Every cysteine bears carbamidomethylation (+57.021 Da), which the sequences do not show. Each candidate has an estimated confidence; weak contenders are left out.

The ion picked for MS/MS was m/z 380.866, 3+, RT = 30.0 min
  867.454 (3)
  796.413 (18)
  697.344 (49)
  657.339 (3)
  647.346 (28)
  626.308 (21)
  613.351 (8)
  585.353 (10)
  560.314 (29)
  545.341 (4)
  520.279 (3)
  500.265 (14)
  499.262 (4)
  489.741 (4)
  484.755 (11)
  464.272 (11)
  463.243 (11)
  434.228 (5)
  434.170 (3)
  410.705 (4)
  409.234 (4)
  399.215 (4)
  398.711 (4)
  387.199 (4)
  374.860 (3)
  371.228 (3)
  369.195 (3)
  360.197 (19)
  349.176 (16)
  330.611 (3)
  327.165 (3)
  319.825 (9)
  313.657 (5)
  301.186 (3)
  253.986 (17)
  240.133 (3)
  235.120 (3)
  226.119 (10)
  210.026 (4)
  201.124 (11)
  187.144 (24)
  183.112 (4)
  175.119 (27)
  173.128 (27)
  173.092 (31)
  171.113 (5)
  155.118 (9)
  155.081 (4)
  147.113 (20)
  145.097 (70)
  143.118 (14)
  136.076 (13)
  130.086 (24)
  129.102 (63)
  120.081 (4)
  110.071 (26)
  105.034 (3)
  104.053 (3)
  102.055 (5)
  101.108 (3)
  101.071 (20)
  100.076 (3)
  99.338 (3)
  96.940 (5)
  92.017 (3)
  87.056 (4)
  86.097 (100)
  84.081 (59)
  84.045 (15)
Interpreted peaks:
y1 +R 175.119
y3 +CK 463.243
y4 +Y 626.308
y4++ 313.657
y5 +A 697.344
y5++ 349.176
y6 +V 796.413
y6++ 398.711
y7 +A 867.454
y7++ 434.228
y8++ +T 484.755
b2 +TA 173.092
b2-H2O 155.081
b4-H2O 327.165
a2 145.097
precursor-H2O+++ 374.860
imm. K-NH3 84.081
imm. K 101.108
imm. Y 136.076
Leading candidate: TATAVAYCKR - firm
Modifications: only the fixed ones; Elemental formula: C48H81N15O15S; Explained intensity: 37%; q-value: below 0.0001; Protein: Small ribosomal subunit protein uS9 (RpS16, Q9W237); Organism: Drosophila melanogaster

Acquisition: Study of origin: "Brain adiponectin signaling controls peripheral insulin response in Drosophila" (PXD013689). The sample was taken from Drosophila melanogaster. Recorded for this sample: material: whole larvae lysate; extract: anti-Myc immunoprecipitation. Protease for the digest: trypsin. The instrument was Q Exactive.